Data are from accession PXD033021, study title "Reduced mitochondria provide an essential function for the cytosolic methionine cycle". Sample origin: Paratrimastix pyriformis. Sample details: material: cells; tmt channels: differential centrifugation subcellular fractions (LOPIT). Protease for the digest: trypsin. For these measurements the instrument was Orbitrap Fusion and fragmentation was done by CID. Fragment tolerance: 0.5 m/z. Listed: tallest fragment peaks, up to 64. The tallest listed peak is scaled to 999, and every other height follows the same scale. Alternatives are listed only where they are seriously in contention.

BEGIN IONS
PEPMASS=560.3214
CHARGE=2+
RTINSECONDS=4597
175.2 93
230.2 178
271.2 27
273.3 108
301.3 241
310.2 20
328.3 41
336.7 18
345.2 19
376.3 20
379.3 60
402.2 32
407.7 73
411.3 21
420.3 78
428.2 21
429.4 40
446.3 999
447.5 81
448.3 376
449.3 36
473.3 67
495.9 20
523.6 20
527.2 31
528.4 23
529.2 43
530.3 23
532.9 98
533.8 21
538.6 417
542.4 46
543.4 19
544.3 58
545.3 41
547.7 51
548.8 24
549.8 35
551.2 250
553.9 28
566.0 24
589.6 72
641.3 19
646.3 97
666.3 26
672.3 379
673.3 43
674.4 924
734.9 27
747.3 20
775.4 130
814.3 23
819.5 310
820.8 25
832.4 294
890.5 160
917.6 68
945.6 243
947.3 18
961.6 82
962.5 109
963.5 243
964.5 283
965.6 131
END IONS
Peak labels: 175.2 = y1, 345.2 = y3, 446.3 = y4, 672.3 = y6, 819.5 = y7, 301.3 = b1, 448.3 = b2, 545.3 = b3, 674.4 = b4, 775.4 = b5, 832.4 = b6, 945.6 = b7, 271.2 = y2-NH3, 273.3 = a1, 420.3 = a2, 646.3 = a4, 551.2 = prec-H2O++, 447.5 = y4 isotope, 449.3 = b2 isotope, 673.3 = y6 isotope
Top candidate: [TMT6plex]-AFPETGLR
Probability: 0.99
Precursor error: -0.4 ppm; Cleavages seen: 7 of 7; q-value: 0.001; From protein: Vacuolar protein sorting-associated protein 35 (PAPYR_12477, A0ABQ8U1U7); Species: Paratrimastix pyriformis; Precursor neutral mass: 1118.628 Da; Order taken from the database: none